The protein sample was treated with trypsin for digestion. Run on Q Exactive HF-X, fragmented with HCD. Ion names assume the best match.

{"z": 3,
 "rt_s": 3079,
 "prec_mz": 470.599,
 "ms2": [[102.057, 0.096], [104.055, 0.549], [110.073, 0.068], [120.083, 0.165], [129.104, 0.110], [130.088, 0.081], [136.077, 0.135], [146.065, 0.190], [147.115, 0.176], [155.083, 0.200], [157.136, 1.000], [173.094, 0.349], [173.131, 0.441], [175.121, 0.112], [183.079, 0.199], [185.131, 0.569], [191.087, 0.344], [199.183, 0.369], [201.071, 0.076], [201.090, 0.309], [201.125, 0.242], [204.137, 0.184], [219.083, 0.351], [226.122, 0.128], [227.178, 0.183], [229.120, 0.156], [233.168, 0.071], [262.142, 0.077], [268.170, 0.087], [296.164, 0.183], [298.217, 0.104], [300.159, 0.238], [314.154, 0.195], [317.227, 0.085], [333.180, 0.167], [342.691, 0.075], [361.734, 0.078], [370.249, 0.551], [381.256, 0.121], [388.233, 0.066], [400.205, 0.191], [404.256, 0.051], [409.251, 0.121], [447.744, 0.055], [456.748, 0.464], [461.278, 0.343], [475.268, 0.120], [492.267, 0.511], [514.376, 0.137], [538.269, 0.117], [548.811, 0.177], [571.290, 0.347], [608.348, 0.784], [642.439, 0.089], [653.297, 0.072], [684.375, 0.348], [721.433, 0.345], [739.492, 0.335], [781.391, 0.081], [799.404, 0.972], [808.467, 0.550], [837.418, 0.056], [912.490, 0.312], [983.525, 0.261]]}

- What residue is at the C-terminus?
  K (lysine).

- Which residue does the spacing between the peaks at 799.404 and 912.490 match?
  The distance between the peaks is 113.086, which fits the residue mass of leucine or isoleucine (L/I), 113.084.

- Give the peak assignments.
  147.115 = y1 +K; 262.142 = y2 +D; 333.180 = y3 +A; 571.290 = y5 +TH; 684.375 = y6 +L; 342.691 = y6²⁺; 799.404 = y7 +D; 400.205 = y7²⁺; 912.490 = y8 +L; 456.748 = y8²⁺; 983.525 = y9 +A; 492.267 = y9²⁺; 548.811 = y10²⁺ +L; 201.090 = b2 +EA; 129.104 = y1-H2O; 130.088 = y1-NH3; 781.391 = y7-H2O; 447.744 = y8-H2O²⁺; 183.079 = b2-H2O; 296.164 = b3-H2O; 409.251 = b4-H2O; 102.057 = a1; 173.094 = a2; 298.217 = ALL internal; 300.159 = ALD internal; 110.073 = immonium H

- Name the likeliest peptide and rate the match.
  EALLALDLTHADK
Probability correct: 99%
Other possibilities: none
Probable co-eluting peptide: MSIFGSIGK (2+, m/z 470.26): 204.137 = y2; 219.083 = b2; 404.256 = y4; 461.278 = y5; 608.348 = y6; 721.433 = y7; 808.467 = y8